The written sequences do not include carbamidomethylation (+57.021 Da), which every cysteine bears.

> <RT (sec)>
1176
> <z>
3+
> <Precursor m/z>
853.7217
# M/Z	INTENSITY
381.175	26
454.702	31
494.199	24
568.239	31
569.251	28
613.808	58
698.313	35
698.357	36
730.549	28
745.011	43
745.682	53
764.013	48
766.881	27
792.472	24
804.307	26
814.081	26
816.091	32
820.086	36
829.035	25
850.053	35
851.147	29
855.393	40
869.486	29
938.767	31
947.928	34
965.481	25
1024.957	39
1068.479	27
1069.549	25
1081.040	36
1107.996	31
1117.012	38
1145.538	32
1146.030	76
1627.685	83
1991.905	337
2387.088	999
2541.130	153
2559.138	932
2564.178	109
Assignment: GDPGPSGPPGIPGDDGERGDDGEVGPR
ID confidence: 90%
Elemental formula: C104H159N33O43 | Error: +6.4 ppm | Backbone bonds with an ion: 8 of 26 | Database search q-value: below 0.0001 | From protein: Collagen alpha-1(V) chain (Col5a1, O88207) | Protein positions: 646-672 | Taxon: Mus musculus | Residues the ladder does not order: G1-D2, P9-I11, P12-R27
Annotation: 1627.685: y16, 947.928: y19^2, 1991.905: y20, 1024.957: y21^2, 1068.479: y22^2, 1117.012: y23^2, 1145.538: y24^2, 764.013: y24^3, 2387.088: y25, 568.239: b7, 1107.996: y23-H2O^2, 2559.138: parent, 1146.030: y24^2 isotope

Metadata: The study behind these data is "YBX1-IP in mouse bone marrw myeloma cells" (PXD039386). Sample species: Mus musculus. Sample conditions: material: bone marrow myeloma cells; treatment: immunoprecipitation with anti-YBX1 antibody; extract: YBX1 immunoprecipitate, in-gel trypsin digest. Digested with trypsin. MS/MS on Q Exactive HF, fragmentation by CID.